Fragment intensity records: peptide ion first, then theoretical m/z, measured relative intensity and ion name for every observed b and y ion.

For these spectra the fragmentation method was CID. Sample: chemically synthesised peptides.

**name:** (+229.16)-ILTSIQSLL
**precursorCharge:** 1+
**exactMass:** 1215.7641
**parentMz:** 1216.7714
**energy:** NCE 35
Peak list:
343.254  351 b(1)
456.338  1578 b(2)
557.386  2280 b(3)
644.418  3860 b(4)
757.502  5264 b(5)
874.524  175 y(8)
885.561  10000 b(6)
972.593  9824 b(7)
1085.677  9121 b(8)
$$$$

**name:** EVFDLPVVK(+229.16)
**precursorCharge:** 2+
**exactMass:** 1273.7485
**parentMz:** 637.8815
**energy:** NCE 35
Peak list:
336.236  200 y(4)(2+)
376.276  1600 y(1)
475.344  900 y(2)
491.214  500 b(4)
523.826  400 y(7)(2+)
574.413  500 y(3)
604.298  4500 b(5)
671.465  10000 y(4)
701.350  200 b(6)
784.549  400 y(5)
800.419  300 b(7)
899.576  900 y(6)
1046.645  100 y(7)
$$$$

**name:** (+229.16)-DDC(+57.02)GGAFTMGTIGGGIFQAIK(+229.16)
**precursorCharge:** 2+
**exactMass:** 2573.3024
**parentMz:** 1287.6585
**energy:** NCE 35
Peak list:
376.276  3560 y(1)
460.224  1694 b(2)
489.360  1187 y(2)
560.397  2712 y(3)
616.882  847 y(10)(2+)
620.255  2712 b(3)
667.406  339 y(11)(2+)
677.276  1187 b(4)
688.456  1526 y(4)
695.916  508 y(12)(2+)
734.298  2542 b(5)
761.437  847 y(13)(2+)
805.335  2712 b(6)
811.961  847 y(14)(2+)
835.524  3560 y(5)
885.495  508 y(15)(2+)
921.013  1356 y(16)(2+)
948.608  1017 y(6)
949.524  678 y(17)(2+)
952.403  4746 b(7)
978.035  1017 y(18)(2+)
1005.629  2542 y(7)
1053.451  4067 b(8)
1058.050  1187 y(19)(2+)
1062.651  3052 y(8)
1115.563  2203 y(20)(2+)
1119.672  10000 y(9)
1184.491  4915 b(9)
1232.756  5762 y(10)
1241.513  5762 b(10)
1333.804  2034 y(11)
1342.561  3052 b(11)
1390.826  5933 y(12)
1455.645  4067 b(12)
1512.666  2203 b(13)
1521.866  2881 y(13)
1569.688  1694 b(14)
1622.914  3389 y(14)
1626.709  1187 b(15)
1739.793  2712 b(16)
1769.982  1864 y(15)
1841.019  847 y(16)
1886.861  1187 b(17)
1898.041  508 y(17)
1955.062  1017 y(18)
$$$$

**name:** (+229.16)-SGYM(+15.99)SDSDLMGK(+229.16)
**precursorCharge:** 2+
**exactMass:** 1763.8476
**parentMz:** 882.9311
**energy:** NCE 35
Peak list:
433.297  1666 y(2)
564.338  1666 y(3)
677.422  10000 y(4)
1088.440  3333 b(8)
$$$$

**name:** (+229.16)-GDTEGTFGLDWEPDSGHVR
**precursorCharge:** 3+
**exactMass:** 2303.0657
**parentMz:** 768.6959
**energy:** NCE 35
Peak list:
274.187  300 y(2)
278.154  100 y(5)(2+)
335.667  100 y(6)(2+)
384.193  2000 y(7)(2+)
402.219  400 b(2)
411.246  300 y(3)
448.715  200 y(8)(2+)
468.268  500 y(4)
503.266  400 b(3)
541.754  800 y(9)(2+)
555.300  10000 y(5)
599.268  700 y(10)(2+)
632.309  1100 b(4)
655.810  300 y(11)(2+)
670.327  900 y(6)
684.321  700 y(12)(2+)
689.330  600 b(5)
757.855  300 y(13)(2+)
790.378  2300 b(6)
808.379  100 y(14)(2+)
836.889  200 y(15)(2+)
896.422  3301 y(8)
937.446  1700 b(7)
951.935  100 y(17)(2+)
994.468  2200 b(8)
1009.448  100 y(18)(2+)
1015.950  700 b(17)(2+)
1065.484  1100 b(18)(2+)
1082.501  1500 y(9)
1107.552  2200 b(9)
1197.528  1700 y(10)
1222.579  3601 b(10)
1310.612  200 y(11)
1367.634  200 y(12)
1408.658  500 b(11)
1537.701  800 b(12)
$$$$

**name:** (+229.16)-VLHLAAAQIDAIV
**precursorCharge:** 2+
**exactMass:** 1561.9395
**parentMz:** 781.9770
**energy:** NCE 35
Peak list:
417.234  200 y(4)
453.292  200 b(7)(2+)
517.321  1100 b(8)(2+)
573.863  1300 b(9)(2+)
579.382  100 b(3)
631.377  3201 b(10)(2+)
658.377  300 y(6)
666.896  10000 b(11)(2+)
692.466  200 b(4)
723.438  4500 b(12)(2+)
729.414  300 y(7)
763.503  300 b(5)
834.540  300 b(6)
905.577  400 b(7)
1033.636  200 b(8)
1332.784  200 b(11)
$$$$

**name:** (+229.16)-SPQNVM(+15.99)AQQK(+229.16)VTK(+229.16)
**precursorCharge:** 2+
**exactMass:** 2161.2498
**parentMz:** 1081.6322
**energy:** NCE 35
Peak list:
317.202  728 b(1)
376.276  1818 y(1)
414.255  364 b(2)
477.323  1455 y(2)
542.314  364 b(3)
576.392  545 y(3)
630.906  364 y(7)(2+)
656.357  1455 b(4)
753.958  545 y(9)(2+)
755.425  2546 b(5)
793.940  545 b(10)(2+)
810.979  1091 y(10)(2+)
843.474  1273 b(11)(2+)
875.008  364 y(11)(2+)
893.998  1091 b(12)(2+)
902.460  1091 b(6)
923.535  10000 y(12)(2+)
933.650  1455 y(4)
973.497  1455 b(7)
1061.708  1637 y(5)
1189.767  909 y(6)
1229.615  545 b(9)
1260.804  1091 y(7)
1407.839  1455 y(8)
1506.908  182 y(9)
1586.872  364 b(10)
1620.951  182 y(10)
1685.941  545 b(11)
1786.989  545 b(12)
1846.062  364 y(12)
$$$$

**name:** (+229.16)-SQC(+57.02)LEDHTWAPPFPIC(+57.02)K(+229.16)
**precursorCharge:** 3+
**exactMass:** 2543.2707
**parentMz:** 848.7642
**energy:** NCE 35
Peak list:
317.202  100 b(1)
373.725  200 y(4)(2+)
376.276  1400 y(1)
445.261  200 b(2)
447.259  400 y(5)(2+)
495.786  700 y(6)(2+)
536.306  500 y(2)
544.312  5898 y(7)(2+)
550.256  700 b(7)(2+)
579.831  700 y(8)(2+)
600.779  2000 b(8)(2+)
649.390  200 y(3)
672.870  200 y(9)(2+)
693.819  1899 b(9)(2+)
718.376  500 b(4)
723.394  200 y(10)(2+)
729.338  10000 b(10)(2+)
746.443  2400 y(4)
777.864  400 b(11)(2+)
791.924  900 y(11)(2+)
826.390  600 b(12)(2+)
893.512  400 y(5)
899.925  1100 b(13)(2+)
948.451  300 b(14)(2+)
962.445  800 b(6)
970.501  400 y(14)(2+)
990.564  1600 y(6)
1050.516  300 y(15)(2+)
1085.008  700 b(16)(2+)
1087.617  8301 y(7)
1099.504  200 b(7)
1158.654  1801 y(8)
1200.552  300 b(8)
1344.734  400 y(9)
1386.631  200 b(9)
1445.781  200 y(10)
1457.668  3000 b(10)
$$$$

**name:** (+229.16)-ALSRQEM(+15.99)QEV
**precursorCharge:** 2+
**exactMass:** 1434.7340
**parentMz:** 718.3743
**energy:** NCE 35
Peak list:
301.207  800 b(1)
375.187  100 y(3)
393.245  300 b(5)(2+)
414.291  800 b(2)
457.766  2600 b(6)(2+)
468.216  100 y(7)(2+)
501.323  500 b(3)
522.223  600 y(4)
531.284  600 b(7)(2+)
595.313  1801 b(8)(2+)
651.265  800 y(5)
657.424  1300 b(4)
659.835  10000 b(9)(2+)
785.483  200 b(5)
914.526  1100 b(6)
935.425  200 y(7)
1022.457  600 y(8)
1061.561  300 b(7)
1135.541  700 y(9)
1189.620  300 b(8)
$$$$

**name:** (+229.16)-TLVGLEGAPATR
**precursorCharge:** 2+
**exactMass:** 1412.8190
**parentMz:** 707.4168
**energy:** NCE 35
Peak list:
276.167  200 y(2)
331.218  3101 b(1)
347.204  200 y(3)
444.302  7998 b(2)
515.294  1899 y(5)
542.311  100 y(11)(2+)
543.370  6201 b(3)
572.315  8198 y(6)
600.392  3000 b(4)
701.358  1100 y(7)
713.476  1100 b(5)
814.442  1801 y(8)
842.518  6299 b(6)
871.463  8701 y(9)
899.540  2500 b(7)
970.577  10000 b(8)
1083.616  2800 y(11)
1138.667  500 b(10)
1239.715  600 b(11)
$$$$

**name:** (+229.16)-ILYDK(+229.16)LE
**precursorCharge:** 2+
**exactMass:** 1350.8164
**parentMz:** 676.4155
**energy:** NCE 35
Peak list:
343.254  3401 b(1)
456.338  2300 b(2)
546.347  5098 b(5)(2+)
602.889  6802 b(6)(2+)
618.402  9600 y(3)
619.402  3601 b(3)
733.429  2400 y(4)
734.429  10000 b(4)
896.493  3401 y(5)
1009.577  6201 y(6)
$$$$

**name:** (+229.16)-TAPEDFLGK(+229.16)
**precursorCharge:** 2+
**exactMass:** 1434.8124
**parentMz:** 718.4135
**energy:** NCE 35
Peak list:
331.218  2300 b(1)
376.276  900 y(1)
402.255  3899 b(2)
433.297  2600 y(2)
517.790  200 y(7)(2+)
546.381  1200 y(3)
553.308  200 y(8)(2+)
628.350  1300 b(4)
693.450  10000 y(4)
743.377  8501 b(5)
808.477  1600 y(5)
890.446  800 b(6)
937.519  200 y(6)
1003.530  1100 b(7)
1034.572  7202 y(7)
1060.551  500 b(8)
1105.609  2000 y(8)
$$$$

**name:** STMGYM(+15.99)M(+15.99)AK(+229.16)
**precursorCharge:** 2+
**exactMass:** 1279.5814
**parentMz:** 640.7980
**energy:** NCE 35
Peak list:
371.195  900 y(4)(2+)
376.276  3401 y(1)
377.149  1100 b(4)
447.313  2300 y(2)
452.727  1200 y(5)(2+)
481.238  3701 y(6)(2+)
540.212  500 b(5)
546.758  10000 y(7)(2+)
594.348  2900 y(3)
597.282  2400 y(8)(2+)
687.248  200 b(6)
741.384  3000 y(4)
834.283  400 b(7)
904.447  500 y(5)
905.320  1100 b(8)
961.468  1400 y(6)
1092.509  200 y(7)
$$$$